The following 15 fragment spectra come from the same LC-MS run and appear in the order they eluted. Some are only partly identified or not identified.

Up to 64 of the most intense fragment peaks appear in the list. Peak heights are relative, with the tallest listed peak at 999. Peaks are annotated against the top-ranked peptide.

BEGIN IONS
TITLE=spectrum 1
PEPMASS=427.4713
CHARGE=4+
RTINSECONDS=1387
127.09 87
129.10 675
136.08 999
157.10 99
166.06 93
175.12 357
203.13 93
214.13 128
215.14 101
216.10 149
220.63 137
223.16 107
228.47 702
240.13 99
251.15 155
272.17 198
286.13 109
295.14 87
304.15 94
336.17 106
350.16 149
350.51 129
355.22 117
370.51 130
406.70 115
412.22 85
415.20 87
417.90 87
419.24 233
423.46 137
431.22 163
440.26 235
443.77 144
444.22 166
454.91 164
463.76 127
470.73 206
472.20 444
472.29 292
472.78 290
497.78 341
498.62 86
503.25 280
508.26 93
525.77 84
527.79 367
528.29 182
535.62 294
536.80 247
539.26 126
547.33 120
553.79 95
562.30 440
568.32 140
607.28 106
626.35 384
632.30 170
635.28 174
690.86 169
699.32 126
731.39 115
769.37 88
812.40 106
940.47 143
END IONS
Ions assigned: none made
Suggested sequence: unknown

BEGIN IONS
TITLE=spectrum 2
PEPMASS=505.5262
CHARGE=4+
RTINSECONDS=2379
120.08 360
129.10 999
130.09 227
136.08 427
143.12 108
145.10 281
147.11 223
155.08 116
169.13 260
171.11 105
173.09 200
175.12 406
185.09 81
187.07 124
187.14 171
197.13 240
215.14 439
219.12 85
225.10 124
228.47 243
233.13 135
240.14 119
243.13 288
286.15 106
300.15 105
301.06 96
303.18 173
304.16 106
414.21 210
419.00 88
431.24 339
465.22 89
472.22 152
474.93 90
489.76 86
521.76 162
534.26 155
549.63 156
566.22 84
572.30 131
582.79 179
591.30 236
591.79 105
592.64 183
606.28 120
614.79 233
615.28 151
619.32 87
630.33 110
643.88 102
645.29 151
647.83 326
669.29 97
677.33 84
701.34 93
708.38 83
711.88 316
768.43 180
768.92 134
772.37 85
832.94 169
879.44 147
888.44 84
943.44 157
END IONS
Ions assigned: none made
Suggested sequence: not identified

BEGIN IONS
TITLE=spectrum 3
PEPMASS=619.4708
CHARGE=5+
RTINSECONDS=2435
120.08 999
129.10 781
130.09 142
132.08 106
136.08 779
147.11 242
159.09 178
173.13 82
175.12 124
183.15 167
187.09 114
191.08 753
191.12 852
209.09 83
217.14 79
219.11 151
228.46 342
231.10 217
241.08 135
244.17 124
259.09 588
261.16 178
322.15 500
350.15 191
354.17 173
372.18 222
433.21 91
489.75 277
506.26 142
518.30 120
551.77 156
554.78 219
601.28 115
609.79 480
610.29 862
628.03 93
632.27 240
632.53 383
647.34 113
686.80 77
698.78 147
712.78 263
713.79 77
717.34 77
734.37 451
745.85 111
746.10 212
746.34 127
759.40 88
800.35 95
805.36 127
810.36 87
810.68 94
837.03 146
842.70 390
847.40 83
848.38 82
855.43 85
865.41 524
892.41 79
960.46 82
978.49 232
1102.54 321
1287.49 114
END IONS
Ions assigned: none made
Suggested sequence: not identified

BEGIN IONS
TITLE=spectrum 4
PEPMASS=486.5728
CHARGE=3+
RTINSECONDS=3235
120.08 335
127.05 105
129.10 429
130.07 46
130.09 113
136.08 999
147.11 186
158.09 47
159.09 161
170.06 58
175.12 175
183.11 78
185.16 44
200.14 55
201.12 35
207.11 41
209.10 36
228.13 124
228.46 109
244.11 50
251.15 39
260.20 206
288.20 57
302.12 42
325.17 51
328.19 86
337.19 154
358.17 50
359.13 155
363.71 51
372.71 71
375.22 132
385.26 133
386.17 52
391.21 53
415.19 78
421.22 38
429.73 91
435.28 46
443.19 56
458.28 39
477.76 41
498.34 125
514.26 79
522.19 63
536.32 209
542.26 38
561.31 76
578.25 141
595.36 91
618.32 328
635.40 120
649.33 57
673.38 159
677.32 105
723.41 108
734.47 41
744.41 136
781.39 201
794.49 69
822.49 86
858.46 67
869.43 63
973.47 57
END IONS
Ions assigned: none made
Suggested sequence: no reliable match
A peptide near this m/z would explain some peaks: LRDPLQVHLPLR, charge 3, m/z 486.30; its peaks: y1 175.12, y2 288.20, y4 498.34, b5 595.36, y5 635.40, b6 723.41, y6 734.47, b7 822.49

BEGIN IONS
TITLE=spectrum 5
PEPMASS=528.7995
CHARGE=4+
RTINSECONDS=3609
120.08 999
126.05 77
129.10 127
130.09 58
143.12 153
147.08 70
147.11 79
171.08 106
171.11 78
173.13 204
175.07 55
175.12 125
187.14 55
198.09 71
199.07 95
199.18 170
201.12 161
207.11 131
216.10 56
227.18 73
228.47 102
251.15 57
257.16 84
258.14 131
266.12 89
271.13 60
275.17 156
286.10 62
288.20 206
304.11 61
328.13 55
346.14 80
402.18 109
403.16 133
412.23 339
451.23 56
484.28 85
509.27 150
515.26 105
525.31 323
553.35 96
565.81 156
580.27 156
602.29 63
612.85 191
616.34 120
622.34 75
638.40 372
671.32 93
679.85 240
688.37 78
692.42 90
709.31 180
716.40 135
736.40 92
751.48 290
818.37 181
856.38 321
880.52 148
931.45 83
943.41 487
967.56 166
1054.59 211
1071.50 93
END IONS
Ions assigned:
* 175.12 = y1
* 509.27 = y9++
* 565.81 = y10++
* 616.34 = y11++
* 716.40 = y13++
Suggested sequence: VKDQPLSLTLAALRENTSR
Conf.: very likely, 90%
Apparently also in the isolation window: QSFGLSSELLLHQK, charge 3, m/z 529.62; its peaks: y1 147.11, b2 216.10, y2 275.17, y3 412.23, y4 525.31, y5 638.40, y6 751.48, y7 880.52, y8 967.56, y9 1054.59

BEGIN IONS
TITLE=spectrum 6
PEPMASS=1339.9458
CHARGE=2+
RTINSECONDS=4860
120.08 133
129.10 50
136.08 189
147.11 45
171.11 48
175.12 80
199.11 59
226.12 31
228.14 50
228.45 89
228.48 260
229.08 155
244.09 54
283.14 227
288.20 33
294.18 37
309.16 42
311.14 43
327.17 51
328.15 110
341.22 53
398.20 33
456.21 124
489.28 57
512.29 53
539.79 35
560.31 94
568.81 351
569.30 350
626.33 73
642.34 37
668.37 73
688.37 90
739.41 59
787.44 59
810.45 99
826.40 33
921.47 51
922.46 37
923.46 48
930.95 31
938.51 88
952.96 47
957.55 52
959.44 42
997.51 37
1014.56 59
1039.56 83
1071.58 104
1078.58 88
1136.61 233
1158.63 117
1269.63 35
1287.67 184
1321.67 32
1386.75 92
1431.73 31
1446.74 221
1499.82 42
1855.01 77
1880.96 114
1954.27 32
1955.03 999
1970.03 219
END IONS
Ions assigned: none made
Suggested sequence: none found

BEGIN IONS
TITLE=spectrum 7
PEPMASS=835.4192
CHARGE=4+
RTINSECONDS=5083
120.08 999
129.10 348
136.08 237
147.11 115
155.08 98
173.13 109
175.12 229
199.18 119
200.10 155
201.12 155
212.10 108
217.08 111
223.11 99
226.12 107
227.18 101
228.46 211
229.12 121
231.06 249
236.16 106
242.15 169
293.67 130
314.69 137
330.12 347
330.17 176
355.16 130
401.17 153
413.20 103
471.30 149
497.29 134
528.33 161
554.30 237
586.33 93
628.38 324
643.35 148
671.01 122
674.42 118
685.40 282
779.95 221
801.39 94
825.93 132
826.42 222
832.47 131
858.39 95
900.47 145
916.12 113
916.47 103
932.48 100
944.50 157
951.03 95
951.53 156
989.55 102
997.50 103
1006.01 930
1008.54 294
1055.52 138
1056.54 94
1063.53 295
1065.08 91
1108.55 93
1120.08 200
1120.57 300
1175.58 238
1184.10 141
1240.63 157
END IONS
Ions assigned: none made
Suggested sequence: unidentified

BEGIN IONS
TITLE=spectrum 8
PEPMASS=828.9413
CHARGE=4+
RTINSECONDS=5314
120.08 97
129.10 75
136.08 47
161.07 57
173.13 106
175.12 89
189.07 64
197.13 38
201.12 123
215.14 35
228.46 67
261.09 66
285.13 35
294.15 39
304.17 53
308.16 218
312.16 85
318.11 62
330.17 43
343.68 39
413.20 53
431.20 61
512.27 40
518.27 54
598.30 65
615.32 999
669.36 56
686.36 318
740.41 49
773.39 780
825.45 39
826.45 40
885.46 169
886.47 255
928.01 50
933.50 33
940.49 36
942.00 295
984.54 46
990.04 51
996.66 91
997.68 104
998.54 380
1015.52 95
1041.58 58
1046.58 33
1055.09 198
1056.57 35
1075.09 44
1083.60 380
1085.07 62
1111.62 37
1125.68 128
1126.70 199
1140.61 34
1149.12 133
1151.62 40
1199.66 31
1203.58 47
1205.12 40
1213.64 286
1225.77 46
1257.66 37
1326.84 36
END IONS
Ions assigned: none made
Suggested sequence: none found

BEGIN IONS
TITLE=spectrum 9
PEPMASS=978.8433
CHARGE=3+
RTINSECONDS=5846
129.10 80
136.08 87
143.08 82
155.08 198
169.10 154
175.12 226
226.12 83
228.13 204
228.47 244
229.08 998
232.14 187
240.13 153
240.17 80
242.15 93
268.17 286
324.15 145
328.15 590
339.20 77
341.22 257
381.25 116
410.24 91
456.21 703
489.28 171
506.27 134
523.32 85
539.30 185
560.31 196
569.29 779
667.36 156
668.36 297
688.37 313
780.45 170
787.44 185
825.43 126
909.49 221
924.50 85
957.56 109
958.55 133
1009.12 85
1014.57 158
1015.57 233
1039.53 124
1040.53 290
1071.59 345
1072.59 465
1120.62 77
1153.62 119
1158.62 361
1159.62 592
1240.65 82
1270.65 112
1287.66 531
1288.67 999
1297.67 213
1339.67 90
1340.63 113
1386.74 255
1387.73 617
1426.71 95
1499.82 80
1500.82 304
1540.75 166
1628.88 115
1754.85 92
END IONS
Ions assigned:
* 143.08 = b2
* 175.12 = y1
* 232.14 = y2
* 268.17 = internal LPG
* 339.20 = internal ALPG
* 381.25 = internal LPGI
* 410.24 = b5
* 523.32 = b6
* 539.30 = y5
* 667.36 = y6
* 668.36 = y6 isotope
* 780.45 = y7
* 909.49 = y8
* 1040.53 = y9
* 1153.62 = y10
* 1240.65 = y11
* 1297.67 = y12
* 1339.67 = y25++
* 1426.71 = y13
* 1540.75 = y14
* 1754.85 = y16
Suggested sequence: AALPGILSELDVDVNEGSLMELQGHIGR via the M+1 peak
Conf.: very likely, 90%

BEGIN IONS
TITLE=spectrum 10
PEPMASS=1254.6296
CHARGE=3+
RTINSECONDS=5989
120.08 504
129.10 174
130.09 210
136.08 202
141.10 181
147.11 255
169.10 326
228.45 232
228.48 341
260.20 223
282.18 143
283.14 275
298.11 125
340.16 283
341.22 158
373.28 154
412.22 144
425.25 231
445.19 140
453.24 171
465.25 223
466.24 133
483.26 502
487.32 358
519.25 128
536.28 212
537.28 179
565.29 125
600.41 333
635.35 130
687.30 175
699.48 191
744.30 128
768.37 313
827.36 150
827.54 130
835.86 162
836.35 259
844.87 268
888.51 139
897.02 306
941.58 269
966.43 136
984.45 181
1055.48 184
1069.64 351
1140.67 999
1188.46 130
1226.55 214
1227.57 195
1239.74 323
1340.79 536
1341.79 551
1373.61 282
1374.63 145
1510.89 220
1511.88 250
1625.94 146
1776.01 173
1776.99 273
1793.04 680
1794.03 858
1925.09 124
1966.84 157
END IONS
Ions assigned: none made
Suggested sequence: no reliable match

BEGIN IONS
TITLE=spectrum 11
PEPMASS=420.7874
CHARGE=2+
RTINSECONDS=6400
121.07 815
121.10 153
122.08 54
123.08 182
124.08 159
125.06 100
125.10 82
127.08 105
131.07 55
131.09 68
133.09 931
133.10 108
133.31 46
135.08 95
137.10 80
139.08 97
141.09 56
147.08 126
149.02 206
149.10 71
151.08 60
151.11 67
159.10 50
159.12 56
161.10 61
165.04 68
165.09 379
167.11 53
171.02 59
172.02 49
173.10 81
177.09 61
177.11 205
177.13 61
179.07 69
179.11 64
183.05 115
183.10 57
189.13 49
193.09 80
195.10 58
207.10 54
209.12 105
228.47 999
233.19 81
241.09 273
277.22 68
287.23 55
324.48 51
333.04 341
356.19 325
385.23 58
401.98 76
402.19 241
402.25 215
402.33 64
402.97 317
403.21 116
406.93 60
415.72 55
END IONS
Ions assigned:
* 402.25 = y4
Suggested sequence: VIILVAGR
Conf.: toss-up, 40%

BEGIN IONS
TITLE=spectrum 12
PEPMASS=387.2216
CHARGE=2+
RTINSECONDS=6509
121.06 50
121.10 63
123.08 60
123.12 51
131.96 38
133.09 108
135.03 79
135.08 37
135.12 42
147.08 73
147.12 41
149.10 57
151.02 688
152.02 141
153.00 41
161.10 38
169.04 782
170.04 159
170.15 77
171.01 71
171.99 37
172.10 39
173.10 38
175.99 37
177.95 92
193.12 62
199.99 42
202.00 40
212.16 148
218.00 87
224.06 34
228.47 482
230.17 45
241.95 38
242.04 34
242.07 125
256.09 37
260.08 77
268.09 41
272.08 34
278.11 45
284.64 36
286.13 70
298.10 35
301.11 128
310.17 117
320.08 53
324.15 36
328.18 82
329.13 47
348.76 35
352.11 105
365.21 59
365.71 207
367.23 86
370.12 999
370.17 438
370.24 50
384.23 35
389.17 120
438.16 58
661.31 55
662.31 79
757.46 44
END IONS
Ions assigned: none made
Suggested sequence: unidentified

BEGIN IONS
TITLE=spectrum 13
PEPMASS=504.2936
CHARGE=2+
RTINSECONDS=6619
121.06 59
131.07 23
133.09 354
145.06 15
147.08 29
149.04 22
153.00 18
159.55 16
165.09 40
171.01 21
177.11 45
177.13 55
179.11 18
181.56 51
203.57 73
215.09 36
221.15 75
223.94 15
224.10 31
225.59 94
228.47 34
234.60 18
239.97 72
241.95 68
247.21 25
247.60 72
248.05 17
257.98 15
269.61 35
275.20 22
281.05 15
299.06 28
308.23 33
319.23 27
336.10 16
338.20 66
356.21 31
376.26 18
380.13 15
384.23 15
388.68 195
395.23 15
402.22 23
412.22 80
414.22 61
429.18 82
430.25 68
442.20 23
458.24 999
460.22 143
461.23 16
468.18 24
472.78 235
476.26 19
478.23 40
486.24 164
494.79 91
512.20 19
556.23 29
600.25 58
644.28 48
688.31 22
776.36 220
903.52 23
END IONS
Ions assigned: none made
Suggested sequence: unassigned

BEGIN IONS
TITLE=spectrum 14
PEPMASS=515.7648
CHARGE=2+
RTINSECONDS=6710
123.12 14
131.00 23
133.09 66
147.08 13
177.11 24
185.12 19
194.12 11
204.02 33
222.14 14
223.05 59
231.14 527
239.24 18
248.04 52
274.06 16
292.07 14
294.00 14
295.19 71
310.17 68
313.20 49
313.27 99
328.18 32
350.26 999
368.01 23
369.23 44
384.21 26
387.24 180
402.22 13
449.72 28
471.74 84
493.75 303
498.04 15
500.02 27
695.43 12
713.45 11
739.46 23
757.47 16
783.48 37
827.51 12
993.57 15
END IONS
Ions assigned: none made
Suggested sequence: unknown

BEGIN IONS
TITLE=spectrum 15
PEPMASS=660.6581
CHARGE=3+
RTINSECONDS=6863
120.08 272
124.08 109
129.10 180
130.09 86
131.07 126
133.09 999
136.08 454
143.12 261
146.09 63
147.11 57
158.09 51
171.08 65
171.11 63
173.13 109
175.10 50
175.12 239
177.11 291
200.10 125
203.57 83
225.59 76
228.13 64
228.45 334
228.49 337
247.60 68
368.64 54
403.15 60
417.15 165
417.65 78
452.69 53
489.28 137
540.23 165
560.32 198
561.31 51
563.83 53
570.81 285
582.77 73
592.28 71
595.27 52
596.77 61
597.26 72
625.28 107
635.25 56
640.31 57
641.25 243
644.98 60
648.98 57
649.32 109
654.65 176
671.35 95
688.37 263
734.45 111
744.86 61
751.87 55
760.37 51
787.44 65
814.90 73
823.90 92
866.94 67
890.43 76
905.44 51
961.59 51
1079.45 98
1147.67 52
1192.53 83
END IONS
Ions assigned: none made
Suggested sequence: no reliable match

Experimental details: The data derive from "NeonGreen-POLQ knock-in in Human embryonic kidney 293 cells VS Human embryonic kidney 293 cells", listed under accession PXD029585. Organism: Homo sapiens. Sample details: strain: HEK-293T; material: nuclear extract; extract: mNeonGreen-Trap immunoprecipitation. Digestion: trypsin. Which instrument and fragmentation? Orbitrap Exploris 480 and HCD.